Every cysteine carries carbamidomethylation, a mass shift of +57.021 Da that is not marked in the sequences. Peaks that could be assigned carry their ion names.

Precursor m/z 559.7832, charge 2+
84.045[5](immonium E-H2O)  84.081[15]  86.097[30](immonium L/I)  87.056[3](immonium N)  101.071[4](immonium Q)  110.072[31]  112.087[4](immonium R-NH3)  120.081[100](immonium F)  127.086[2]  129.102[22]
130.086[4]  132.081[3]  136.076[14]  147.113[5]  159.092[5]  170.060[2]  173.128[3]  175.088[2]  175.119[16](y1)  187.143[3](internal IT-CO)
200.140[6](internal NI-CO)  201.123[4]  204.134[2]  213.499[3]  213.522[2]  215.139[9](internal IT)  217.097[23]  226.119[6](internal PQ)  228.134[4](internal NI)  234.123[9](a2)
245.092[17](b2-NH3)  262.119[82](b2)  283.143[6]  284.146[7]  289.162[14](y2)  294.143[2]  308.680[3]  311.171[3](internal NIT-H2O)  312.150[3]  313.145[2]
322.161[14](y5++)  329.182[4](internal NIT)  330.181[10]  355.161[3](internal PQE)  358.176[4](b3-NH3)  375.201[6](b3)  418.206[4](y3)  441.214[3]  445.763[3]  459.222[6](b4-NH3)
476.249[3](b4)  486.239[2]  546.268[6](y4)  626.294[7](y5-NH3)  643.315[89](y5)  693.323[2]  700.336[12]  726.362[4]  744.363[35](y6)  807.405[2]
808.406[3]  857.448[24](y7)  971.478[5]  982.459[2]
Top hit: FNITPQENR (99%)
PTMs: none
Elemental formula: C48H75N15O16
Mass error: +0.2 ppm
Matched intensity: 71%
Cleavages seen: 7 of 8
Taxon: Dreissena polymorpha

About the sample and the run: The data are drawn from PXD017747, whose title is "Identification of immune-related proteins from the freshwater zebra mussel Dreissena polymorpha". Species: Dreissena polymorpha. Enzyme: trypsin. Data were collected on Q Exactive HF.